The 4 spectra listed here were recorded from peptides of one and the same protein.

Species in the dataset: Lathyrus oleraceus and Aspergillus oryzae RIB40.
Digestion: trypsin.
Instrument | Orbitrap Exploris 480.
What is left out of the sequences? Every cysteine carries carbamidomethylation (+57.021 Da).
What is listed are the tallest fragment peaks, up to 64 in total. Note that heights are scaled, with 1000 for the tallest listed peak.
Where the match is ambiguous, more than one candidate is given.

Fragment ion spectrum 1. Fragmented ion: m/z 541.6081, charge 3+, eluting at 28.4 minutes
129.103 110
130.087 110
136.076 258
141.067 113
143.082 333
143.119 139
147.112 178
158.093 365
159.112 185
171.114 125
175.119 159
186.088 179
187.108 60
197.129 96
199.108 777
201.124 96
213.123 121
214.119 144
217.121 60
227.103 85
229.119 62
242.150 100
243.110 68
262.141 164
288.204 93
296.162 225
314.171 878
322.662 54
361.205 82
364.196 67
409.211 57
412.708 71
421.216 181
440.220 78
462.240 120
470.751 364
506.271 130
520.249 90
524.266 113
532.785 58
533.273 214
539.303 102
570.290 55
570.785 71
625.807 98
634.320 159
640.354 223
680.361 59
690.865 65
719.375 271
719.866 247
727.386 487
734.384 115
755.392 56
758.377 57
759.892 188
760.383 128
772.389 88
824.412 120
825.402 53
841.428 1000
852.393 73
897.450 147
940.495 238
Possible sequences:
1. NAGIQTSRDGVYVDK: 0.99
Ions assigned: y1 (147.11), y2 (262.14), y3 (361.21), y4 (524.27), y6 (680.36), y10 2+ (570.29), y11 2+ (634.32), y12 2+ (690.87), y13 2+ (719.38), b2 (186.09), b3 (243.11), y1-H2O (129.10), y1-NH3 (130.09), y4-H2O (506.27), y11-NH3 2+ (625.81), a2 (158.09), internal AGI (242.15), Y immonium (136.08)

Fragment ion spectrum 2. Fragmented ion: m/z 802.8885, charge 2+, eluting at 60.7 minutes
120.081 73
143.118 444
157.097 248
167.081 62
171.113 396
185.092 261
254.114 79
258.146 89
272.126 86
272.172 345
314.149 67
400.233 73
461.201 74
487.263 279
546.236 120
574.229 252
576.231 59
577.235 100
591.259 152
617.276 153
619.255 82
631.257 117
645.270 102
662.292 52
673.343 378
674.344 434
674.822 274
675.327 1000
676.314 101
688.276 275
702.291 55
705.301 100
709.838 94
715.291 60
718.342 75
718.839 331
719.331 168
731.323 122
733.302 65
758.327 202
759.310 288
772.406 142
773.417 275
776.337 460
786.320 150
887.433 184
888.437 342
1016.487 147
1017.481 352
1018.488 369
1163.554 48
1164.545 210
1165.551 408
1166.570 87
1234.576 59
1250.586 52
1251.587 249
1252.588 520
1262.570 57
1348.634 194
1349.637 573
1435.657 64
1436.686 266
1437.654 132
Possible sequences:
1. AVSPSFEDVWSQPR: 0.99
Ions assigned: y2 (272.17), y3 (400.23), y4 (487.26), y5 (673.34), y6 (772.41), y7 (887.43), y8 (1016.49), y9 (1163.55), y10 (1250.59), b2 (171.11), b3 (258.15), b7 (718.34), y10-NH3 2+ (617.28), a2 (143.12), internal SPS-H2O (254.11), internal SPS (272.13), internal PSFE (461.20), internal PSFED (576.23), F immonium (120.08)

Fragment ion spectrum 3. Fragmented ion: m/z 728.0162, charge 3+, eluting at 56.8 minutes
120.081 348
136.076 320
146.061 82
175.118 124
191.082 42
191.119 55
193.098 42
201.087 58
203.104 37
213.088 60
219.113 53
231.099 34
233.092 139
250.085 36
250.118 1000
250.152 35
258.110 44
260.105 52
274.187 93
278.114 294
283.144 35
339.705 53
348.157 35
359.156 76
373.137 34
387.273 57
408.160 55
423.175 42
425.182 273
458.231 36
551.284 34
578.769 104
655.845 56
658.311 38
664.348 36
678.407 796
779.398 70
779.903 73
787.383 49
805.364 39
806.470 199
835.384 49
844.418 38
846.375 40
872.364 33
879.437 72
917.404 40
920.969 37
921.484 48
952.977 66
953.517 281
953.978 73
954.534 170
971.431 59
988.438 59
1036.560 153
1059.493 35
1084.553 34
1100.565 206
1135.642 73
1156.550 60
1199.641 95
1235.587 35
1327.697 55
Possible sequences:
1. NYFAETEQVM(ox)FQPGHIVR: 0.99
Ions assigned: y1 (175.12), y2 (274.19), y3 (387.27), y6 (678.41), y6 2+ (339.71), y7 (806.47), y8 (953.52), y9 (1100.57), y10 (1199.64), y11 (1327.70), y11 2+ (664.35), y13 2+ (779.40), y15 2+ (879.44), y16 2+ (952.98), b2 (278.11), b3 (425.18), y10-CH4SO (1135.64), y11-NH3 2+ (655.85), y16-CH4SO 2+ (920.97), b2-H2O (260.11), b3-NH3 (408.16), a2 (250.12), internal FA-CO (191.12), internal AE (201.09), internal ET-CO (203.10), internal ET-H2O (213.09), internal FA (219.11), internal ET (231.10), internal EQ (258.11), internal FAE (348.16), internal TEQ (359.16), F immonium (120.08), Y immonium (136.08), y13 2+ iso1 (779.90)

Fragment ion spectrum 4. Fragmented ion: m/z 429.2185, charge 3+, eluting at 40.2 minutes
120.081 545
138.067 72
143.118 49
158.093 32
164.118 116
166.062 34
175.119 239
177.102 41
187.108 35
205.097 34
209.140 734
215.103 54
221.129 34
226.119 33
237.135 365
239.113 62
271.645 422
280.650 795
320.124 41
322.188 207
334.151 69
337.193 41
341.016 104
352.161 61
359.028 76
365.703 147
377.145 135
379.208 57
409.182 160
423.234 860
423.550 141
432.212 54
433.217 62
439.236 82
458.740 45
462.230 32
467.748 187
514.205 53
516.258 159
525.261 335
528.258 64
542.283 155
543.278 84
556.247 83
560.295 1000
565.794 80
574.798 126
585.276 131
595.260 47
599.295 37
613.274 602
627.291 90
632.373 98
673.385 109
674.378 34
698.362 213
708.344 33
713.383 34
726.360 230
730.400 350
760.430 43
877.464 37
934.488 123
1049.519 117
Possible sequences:
1. HVDGFGIHTFR: 0.99
Ions assigned: y1 (175.12), y2 (322.19), y3 (423.23), y4 (560.30), y4 2+ (280.65), y5 (673.39), y5 2+ (337.19), y6 (730.40), y6 2+ (365.70), y7 (877.46), y7 2+ (439.24), y8 (934.49), y8 2+ (467.75), y9 (1049.52), y9 2+ (525.26), y10 2+ (574.80), b2 (237.14), b3 (352.16), b4 (409.18), b4 2+ (205.10), b5 (556.25), b6 (613.27), b7 (726.36), b8 2+ (432.21), y1-NH3 (158.09), y4-H2O (542.28), y4-H2O 2+ (271.65), y8-H2O 2+ (458.74), y9-H2O 2+ (516.26), y10-H2O 2+ (565.79), b3-H2O (334.15), b6-H2O (595.26), b7-H2O (708.34), a2 (209.14), a5 (528.26), a6 (585.28), a7 (698.36), internal VD-CO (187.11), internal VD (215.10), internal HT (239.11), internal DGF (320.12), internal DGFG (377.15), F immonium (120.08)

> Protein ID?
Catalase B (catB, Q877A8, Aspergillus oryzae).

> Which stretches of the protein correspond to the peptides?
HVDGFGIHTFR (241-251), NYFAETEQVMFQPGHIVR (354-371), AVSPSFEDVWSQPR (469-482), NAGIQTSRDGVYVDK (684-698).

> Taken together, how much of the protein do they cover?
They cover 58 of 725 residues (8%).